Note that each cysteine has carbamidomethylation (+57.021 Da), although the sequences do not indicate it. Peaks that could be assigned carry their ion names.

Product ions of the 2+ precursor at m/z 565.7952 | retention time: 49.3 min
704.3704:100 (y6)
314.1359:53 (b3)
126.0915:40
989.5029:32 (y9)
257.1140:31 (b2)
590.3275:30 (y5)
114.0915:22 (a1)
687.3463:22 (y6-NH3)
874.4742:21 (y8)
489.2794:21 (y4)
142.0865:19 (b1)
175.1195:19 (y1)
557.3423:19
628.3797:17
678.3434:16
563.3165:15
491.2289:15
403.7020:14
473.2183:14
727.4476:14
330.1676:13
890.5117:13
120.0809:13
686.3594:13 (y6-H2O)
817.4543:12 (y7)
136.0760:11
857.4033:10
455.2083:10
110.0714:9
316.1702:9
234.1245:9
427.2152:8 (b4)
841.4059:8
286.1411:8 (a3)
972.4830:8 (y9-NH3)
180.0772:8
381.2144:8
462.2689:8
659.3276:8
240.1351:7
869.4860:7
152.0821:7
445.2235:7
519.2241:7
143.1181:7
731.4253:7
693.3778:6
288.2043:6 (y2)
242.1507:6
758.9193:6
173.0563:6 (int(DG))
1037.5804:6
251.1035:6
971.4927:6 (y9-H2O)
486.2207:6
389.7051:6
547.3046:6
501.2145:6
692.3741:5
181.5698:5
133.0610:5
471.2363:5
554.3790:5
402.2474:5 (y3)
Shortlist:
- (+42.01)-VDGLNTSNIR (99%)
Molecular formula: C46H79N15O18 | Calculated monoisotopic mass: 1129.5728 Da | Mass error: +2.7 ppm | Matched intensity: 51% | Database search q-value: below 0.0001 | Source protein: Dihydrosphingosine 1-phosphate phosphatase LCB3 (LCB3, P47013) | Organism: Saccharomyces cerevisiae | Residues the ladder does not order: none

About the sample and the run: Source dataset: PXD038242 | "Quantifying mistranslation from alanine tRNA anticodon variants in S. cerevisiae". The biological material was derived from Saccharomyces cerevisiae. Experimental condition: material: cells; medium: medium lacking leucine and uracil. The digesting enzyme was trypsin. Fragmentation was carried out by HCD, with Orbitrap Eclipse as the instrument.